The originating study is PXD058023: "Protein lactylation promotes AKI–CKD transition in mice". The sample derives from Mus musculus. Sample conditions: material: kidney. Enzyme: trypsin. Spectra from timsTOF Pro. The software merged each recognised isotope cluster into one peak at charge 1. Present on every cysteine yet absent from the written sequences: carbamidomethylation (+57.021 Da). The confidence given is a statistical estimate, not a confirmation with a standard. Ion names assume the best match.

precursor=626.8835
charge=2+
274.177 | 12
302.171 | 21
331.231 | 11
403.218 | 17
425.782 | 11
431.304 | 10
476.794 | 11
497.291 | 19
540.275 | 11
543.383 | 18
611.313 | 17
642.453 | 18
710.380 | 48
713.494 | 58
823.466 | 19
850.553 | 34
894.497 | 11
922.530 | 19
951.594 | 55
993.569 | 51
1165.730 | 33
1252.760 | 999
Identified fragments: 331.23 [y3 +ALK], 543.38 [y5 +LV], 642.45 [y6 +V], 713.49 [y7 +A], 850.55 [y8 +H], 425.78 [y8²⁺], 951.59 [y9 +T], 1165.73 [y10 +K(hib)], 302.17 [b2 +SK(hib)], 403.22 [b3 +T], 540.28 [b4 +H], 611.31 [b5 +A], 710.38 [b6 +V], 823.47 [b7 +L], 922.53 [b8 +V], 993.57 [b9 +A], 497.29 [b9²⁺], 274.18 [a2], 1252.76 [precursor]
Match: SK(hib)THAVLVALK
Confidence: high
Mods: hydroxyisobutyrylation on K2 | Molecular formula: C57H101N15O16 | Matched intensity: 98% | Cleavages seen: 9 of 10 | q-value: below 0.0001 | Taxon: Mus musculus | Observed mass: 1251.752 Da